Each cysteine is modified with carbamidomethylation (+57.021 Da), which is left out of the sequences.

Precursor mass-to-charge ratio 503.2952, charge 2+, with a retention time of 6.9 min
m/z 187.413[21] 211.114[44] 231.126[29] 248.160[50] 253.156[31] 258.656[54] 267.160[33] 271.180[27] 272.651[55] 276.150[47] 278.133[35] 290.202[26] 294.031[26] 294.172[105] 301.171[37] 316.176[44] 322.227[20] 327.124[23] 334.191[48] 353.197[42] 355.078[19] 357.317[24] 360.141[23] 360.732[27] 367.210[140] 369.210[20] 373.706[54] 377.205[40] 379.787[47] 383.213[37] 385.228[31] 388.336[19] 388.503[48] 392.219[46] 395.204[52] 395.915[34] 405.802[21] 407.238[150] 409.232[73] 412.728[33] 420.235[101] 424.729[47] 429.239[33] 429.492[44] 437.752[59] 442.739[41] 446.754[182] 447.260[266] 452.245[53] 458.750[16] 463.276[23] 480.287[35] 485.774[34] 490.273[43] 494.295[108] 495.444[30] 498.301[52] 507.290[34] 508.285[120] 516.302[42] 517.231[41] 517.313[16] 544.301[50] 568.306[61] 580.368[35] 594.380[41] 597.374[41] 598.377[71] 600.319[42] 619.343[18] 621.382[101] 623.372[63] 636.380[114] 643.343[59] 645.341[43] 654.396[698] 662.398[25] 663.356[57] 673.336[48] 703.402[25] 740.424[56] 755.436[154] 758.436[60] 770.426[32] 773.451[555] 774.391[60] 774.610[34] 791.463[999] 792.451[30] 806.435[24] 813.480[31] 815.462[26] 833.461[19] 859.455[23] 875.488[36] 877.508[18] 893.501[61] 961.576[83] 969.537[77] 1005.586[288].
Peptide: LTHGVLHTK (confidence 0.99)
Mods: none
Formula: C45H76N14O12
Mass error: -0.9 ppm
Protein's organism: Homo sapiens
Order not shown by the fragments: T8-K9
Fragment assignments: y2 at 248.160 | b3-18 at 334.191 | y3-18 at 367.210 | internal-THGV at 395.204 | y8-18^2+ at 437.752 | y8^2+ at 446.754 | y4-18 at 480.287 | b5-18 at 490.273 | parent-18^2+ at 494.295 | y4 at 498.301 | b5 at 508.285 | y5 at 597.374 | b6 at 621.382 | y6-18 at 636.380 | y6 at 654.396 | b7-18 at 740.424 | b7 at 758.436 | y7-18 at 773.451 | y7 at 791.463 | y8-17 at 875.488 | parent at 1005.586

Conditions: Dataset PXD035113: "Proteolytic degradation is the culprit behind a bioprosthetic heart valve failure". The sample originates from Homo sapiens. The protease used was trypsin. MS instrument: maXis.